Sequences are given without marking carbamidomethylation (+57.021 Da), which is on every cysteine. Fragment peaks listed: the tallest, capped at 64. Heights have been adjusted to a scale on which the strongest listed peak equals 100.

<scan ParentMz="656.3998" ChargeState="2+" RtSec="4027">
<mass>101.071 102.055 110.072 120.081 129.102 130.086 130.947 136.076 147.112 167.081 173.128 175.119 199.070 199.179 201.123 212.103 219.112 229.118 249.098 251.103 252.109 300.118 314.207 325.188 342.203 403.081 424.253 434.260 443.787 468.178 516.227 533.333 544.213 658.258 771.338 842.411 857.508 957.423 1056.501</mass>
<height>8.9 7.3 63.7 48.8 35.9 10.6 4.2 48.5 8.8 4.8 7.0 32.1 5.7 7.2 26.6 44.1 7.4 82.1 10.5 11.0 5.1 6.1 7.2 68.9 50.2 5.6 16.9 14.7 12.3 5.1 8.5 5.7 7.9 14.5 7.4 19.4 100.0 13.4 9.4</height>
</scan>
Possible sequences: {"LDLIPNLVSTVK": 0.99}
Chemical formula: C60H106N14O18
Theoretical neutral mass: 1310.7810 Da
Intensity explained: 50%
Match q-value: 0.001
Ions assigned:
129.102  y1-H2O
130.086  y1-NH3
147.112  y1
201.123  a2
229.118  b2
314.207  a3
325.188  internal IPN
342.203  b3
424.253  internal PNLV
434.260  y4
533.333  y5
857.508  y8
Another precursor seems to contribute: DYQHNIITDTVEHVDFYEVER (4+), giving y1 175.119, b4 544.213, b5 658.258, b6 771.338, y8 1056.501

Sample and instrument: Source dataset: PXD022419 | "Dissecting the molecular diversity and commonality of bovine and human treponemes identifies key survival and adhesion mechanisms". Experimental condition: material: cell pellet. The digestion used trypsin. MS used: Q Exactive.